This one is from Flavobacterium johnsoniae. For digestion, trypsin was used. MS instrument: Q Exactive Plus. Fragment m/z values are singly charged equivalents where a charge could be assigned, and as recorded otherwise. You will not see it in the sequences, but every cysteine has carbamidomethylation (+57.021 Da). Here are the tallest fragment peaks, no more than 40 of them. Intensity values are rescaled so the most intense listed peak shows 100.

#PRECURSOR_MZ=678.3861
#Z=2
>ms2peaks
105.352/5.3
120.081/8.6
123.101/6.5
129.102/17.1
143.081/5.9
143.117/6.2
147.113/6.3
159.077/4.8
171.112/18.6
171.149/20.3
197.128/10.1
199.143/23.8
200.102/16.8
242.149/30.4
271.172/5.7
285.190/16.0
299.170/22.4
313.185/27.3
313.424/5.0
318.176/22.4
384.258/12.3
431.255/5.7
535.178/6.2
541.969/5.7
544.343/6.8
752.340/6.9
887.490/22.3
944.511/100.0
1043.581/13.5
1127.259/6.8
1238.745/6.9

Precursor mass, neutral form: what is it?
(m/z − 1.00728) × 2 = 1354.758 Da.

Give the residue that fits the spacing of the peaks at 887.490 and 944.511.
The distance between the peaks is 57.021, which fits the residue mass of glycine (G), 57.021.

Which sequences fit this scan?
IGAAVGGGTGALIGNK (prob. 0.99)

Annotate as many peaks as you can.
147.113 y1 | 318.176 y3 | 431.255 y4 | 544.343 y5 | 887.490 y10 | 944.511 y11 | 1043.581 y12 | 171.112 b2 | 242.149 b3 | 313.185 b4 | 129.102 y1-H2O | 143.117 a2 | 285.190 a4 | 143.081 int AA | 159.077 int GT | 200.102 int GAA | 299.170 int GAAV